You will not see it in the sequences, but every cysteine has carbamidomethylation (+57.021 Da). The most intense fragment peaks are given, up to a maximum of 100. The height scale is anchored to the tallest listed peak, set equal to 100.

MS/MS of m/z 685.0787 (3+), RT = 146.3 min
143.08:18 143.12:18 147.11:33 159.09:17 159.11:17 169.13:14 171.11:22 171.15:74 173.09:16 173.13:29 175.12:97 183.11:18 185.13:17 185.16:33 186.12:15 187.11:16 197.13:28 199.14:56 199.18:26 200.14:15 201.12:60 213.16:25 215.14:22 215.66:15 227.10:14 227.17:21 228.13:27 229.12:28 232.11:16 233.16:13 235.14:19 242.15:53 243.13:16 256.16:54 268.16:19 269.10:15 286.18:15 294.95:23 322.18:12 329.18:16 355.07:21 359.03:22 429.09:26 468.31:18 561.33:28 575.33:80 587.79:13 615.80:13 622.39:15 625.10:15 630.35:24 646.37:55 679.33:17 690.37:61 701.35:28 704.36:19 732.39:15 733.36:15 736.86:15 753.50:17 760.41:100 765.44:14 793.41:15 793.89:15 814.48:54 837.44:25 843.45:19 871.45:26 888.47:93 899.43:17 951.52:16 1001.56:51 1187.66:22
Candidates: {"VVSLQLLLSVLQNAGPVFR": "confident, 99%"}
Chemical formula: C95H161N25O25
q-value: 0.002
Protein match: Brefeldin A-inhibited guanine nucleotide-exchange protein 2 (ARFGEF2, Q9Y6D5)
Taxon: Homo sapiens
Observed mass: 2052.214 Da
Ion assignments: 175.12 y1, 322.18 y2, 575.33 y5, 646.37 y6, 760.41 y7, 888.47 y8, 1001.56 y9, 1187.66 y11, 199.14 b2, 286.18 b3, 753.50 b7, 871.45 y8-NH3, 268.16 b3-H2O, 622.39 b6-H2O, 171.15 a2, 329.18 int SLQ

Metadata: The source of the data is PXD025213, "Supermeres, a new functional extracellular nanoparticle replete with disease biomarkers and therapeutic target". Biological source: Homo sapiens. Enzyme used for proteolysis: trypsin. Peptides were fragmented with HCD and the spectra were recorded on Q Exactive Plus.